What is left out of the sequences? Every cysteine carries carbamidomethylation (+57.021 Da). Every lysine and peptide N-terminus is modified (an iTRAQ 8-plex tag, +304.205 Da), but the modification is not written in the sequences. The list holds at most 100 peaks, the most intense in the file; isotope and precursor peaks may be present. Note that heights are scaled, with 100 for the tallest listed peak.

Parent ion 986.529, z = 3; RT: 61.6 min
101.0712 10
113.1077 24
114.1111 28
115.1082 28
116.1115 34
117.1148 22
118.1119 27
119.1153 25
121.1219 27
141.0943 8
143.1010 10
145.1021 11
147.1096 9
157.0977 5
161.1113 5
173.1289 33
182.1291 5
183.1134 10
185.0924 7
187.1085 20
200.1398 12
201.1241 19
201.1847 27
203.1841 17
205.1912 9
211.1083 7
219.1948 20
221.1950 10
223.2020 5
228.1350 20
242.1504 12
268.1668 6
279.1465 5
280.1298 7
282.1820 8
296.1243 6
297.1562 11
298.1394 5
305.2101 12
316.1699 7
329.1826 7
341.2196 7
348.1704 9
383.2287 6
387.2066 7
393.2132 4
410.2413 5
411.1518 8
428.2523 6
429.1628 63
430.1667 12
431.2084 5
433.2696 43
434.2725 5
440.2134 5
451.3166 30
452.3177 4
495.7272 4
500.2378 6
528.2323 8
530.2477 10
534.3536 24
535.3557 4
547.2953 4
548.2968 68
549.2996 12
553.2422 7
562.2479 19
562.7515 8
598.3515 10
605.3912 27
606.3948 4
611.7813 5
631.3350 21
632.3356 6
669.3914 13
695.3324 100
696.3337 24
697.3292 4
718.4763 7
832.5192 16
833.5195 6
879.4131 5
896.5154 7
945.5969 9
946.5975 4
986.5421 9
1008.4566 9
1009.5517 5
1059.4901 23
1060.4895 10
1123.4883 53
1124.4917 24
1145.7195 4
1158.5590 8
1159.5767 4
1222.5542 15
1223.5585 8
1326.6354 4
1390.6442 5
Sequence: QDM[+15.9949]PSEDVVSLQVSLINLAM[+15.9949]K
Posterior probability: 0.99
Molecular formula: C113[13C]14H217N31[15N]2O42S2
Monoisotopic mass: 2956.5711 Da
Explained intensity: 68%
Cleavages seen: 11 of 20
Source protein: Vacuolar protein sorting-associated protein 35 (Vps35, A0A8I6AI89)
Protein positions: 340-360
Precursor neutral mass: 2956.565 Da
Order not fixed by the main ion series: P4-S5, V9-I16, N17-L18
Annotation:
- immonium Q, 101.0712
- reporter ion, 113.1077
- reporter ion, 114.1111
- reporter ion, 115.1082
- reporter ion, 116.1115
- reporter ion, 117.1148
- reporter ion, 118.1119
- reporter ion, 119.1153
- reporter ion, 121.1219
- cleaved tag, 305.2101
- int. SLQ, 329.1826
- int. LQV, 341.2196
- y4-NH3 2+, 383.2287
- int. VSLQ, 428.2523
- int. PSED, 429.1628
- int. PSED isotope, 430.1667
- b1, 433.2696
- b1 isotope, 434.2725
- y1, 451.3166
- y1 isotope, 452.3177
- int. PSEDV, 528.2323
- y2-CH4SO, 534.3536
- y2-CH4SO isotope, 535.3557
- b2, 548.2968
- b2 isotope, 549.2996
- y2, 598.3515
- y3-CH4SO, 605.3912
- y3-CH4SO isotope, 606.3948
- b3-CH4SO, 631.3350
- b3-CH4SO isotope, 632.3356
- y3, 669.3914
- b3, 695.3324
- b3 isotope, 696.3337
- b3 2nd isotope, 697.3292
- y4-CH4SO, 718.4763
- y5-CH4SO, 832.5192
- y5-CH4SO isotope, 833.5195
- b5, 879.4131
- y5, 896.5154
- y6-CH4SO, 945.5969
- y6-CH4SO isotope, 946.5975
- precursor 3+, 986.5421
- b6, 1008.4566
- b7-CH4SO, 1059.4901
- b7-CH4SO isotope, 1060.4895
- b7, 1123.4883
- b7 isotope, 1124.4917
- y8-CH4SO, 1145.7195
- b8-CH4SO, 1158.5590
- b8-CH4SO isotope, 1159.5767
- b8, 1222.5542
- b8 isotope, 1223.5585
- b10-H2O, 1390.6442

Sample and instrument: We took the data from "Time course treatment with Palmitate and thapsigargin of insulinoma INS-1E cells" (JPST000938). Taxonomy: Rattus rattus. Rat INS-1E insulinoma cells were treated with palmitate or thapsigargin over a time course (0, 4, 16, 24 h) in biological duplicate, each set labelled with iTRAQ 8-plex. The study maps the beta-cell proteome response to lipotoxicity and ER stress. Experimental condition: material: INS-1E insulinoma cells; strain: INS-1E. The digesting enzyme was trypsin. Recorded with HCD fragmentation (instrument: LTQ Orbitrap Velos).